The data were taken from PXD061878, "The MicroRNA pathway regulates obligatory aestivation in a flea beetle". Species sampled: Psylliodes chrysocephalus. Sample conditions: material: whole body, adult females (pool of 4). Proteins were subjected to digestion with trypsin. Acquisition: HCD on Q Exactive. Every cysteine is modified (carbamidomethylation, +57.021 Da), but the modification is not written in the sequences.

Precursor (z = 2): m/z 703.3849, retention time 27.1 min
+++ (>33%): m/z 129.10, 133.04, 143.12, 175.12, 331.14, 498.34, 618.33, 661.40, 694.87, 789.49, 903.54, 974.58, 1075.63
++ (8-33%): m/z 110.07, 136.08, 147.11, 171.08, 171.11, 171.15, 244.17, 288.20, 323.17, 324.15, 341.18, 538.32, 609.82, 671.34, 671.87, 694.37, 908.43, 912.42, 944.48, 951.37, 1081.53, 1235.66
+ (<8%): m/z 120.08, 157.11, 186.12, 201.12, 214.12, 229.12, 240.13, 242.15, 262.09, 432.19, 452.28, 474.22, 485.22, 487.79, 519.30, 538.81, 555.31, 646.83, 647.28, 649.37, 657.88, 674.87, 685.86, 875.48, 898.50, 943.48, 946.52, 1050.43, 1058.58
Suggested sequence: GLCTANKYPILR
Reliability: confident, 99%
Not ruled out: none close
Elemental formula: C62H104N18O17S
Error: +0.3 ppm
Share of listed intensity explained: 70%
Backbone bonds with an ion: 10 of 11
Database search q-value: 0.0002
Observed mass: 1404.755 Da
Stretches of unproven order: P9-I10
Peak labels: {"imm(C(cam))": 133.04, "imm(Y)": 136.08, "a2": 143.12, "y1-H2O": 157.11, "b2": 171.11, "y1": 175.12, "int CT": 262.09, "y2": 288.20, "b3": 331.14, "b4": 432.19, "y7++": 452.28, "b5-H2O": 485.22, "y8++": 487.79, "y4": 498.34, "y9++": 538.32, "y10-NH3++": 609.82, "y10++": 618.33, "y5": 661.40, "y11++": 674.87, "prec-NH3++": 694.87, "y6": 789.49, "y7": 903.54, "b8": 908.43, "y8": 974.58, "y9-NH3": 1058.58, "y9": 1075.63, "y10": 1235.66}